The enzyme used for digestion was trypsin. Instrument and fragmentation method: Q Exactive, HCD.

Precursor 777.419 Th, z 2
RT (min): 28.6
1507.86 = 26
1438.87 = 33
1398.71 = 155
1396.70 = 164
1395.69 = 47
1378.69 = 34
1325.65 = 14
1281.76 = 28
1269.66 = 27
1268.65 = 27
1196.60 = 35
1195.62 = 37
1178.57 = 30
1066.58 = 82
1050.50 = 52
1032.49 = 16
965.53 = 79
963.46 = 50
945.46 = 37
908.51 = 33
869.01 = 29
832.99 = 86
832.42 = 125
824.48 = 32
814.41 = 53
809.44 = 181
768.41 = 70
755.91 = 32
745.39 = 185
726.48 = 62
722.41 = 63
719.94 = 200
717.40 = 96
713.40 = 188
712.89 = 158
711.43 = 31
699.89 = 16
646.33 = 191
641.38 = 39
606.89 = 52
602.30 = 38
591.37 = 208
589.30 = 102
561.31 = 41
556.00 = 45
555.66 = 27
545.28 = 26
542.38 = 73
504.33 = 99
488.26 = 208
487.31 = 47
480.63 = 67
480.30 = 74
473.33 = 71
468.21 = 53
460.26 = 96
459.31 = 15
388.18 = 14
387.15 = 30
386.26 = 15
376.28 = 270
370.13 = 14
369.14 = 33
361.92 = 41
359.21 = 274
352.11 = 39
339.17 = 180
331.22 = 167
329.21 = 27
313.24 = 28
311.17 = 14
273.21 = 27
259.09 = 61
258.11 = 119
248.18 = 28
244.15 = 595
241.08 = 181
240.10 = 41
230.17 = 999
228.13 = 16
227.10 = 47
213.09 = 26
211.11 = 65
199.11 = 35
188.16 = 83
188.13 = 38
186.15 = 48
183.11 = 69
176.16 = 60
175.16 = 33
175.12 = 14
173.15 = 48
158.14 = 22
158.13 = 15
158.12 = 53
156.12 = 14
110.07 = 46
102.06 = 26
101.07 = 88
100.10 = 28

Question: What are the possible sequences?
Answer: [+229.1629]-EETGVSMSQK[+229.1629], probability 99%

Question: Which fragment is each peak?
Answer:
101.07: imm Q
102.06: imm E
230.17: tag ion
331.22: a1
359.21: b1
376.28: y1
460.26: a2
487.31: y2-NH3
488.26: b2
504.33: y2
561.31: a3
589.30: b3
591.37: y3
646.33: b4
717.40: a5
722.41: y4
745.39: b5
768.41: precursor-H2O++
809.44: y5
814.41: b6-H2O
832.42: b6
908.51: y6
945.46: b7-H2O
963.46: b7
965.53: y7
1032.49: b8-H2O
1050.50: b8
1066.58: y8
1178.57: b9
1195.62: y9

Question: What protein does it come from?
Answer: Mitochondrial import inner membrane translocase subunit Tim21 (Timm21, Q8CCM6), residues 89 to 98.

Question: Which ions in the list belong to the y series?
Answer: y1, y2, y3, y4, y5, y6, y7, y8 and y9.

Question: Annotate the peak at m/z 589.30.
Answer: Identity of m/z 589.30: b3 - the first 3 residues (EET), charge 1+.

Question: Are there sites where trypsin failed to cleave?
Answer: Zero.